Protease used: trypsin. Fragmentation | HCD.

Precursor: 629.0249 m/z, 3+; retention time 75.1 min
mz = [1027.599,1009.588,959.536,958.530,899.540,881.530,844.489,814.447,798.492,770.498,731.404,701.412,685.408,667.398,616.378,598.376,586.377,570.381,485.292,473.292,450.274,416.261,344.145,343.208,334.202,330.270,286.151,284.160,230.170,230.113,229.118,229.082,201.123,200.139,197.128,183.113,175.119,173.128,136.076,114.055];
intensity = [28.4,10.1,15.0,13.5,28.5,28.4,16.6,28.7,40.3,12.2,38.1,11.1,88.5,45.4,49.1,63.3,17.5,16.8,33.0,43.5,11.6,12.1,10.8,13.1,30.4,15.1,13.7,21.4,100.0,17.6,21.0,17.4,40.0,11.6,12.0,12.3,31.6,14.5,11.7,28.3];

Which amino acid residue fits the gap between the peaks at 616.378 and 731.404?
Between the peaks lies a gap of 115.026, matching aspartate (D), for which the residue mass is 115.027.

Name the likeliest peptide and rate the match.
(ac)-ADLDK(tmt)LNIDSIIQR
Assignment confidence: very strong, 99%
Could also be: none close

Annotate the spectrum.
114.06 [b1], 175.12 [y1], 229.08 [b2], 230.17 [tag ion], 286.15 [y2-NH3], 344.15 [int. DLD], 416.26 [y3], 586.38 [int. LDK(tmt)], 616.38 [y5], 731.40 [y6], 814.45 [b5], 844.49 [y7], 958.53 [y8], 959.54 [y8 M+1]

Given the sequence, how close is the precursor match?
The calculated value is m/z 629.0246, and the resulting error is +0.5 ppm.

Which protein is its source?
Serine/threonine-protein phosphatase PP1-gamma catalytic subunit (PPP1CC, P36873), residues 2 to 15.

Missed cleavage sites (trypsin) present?
1 found, after K5.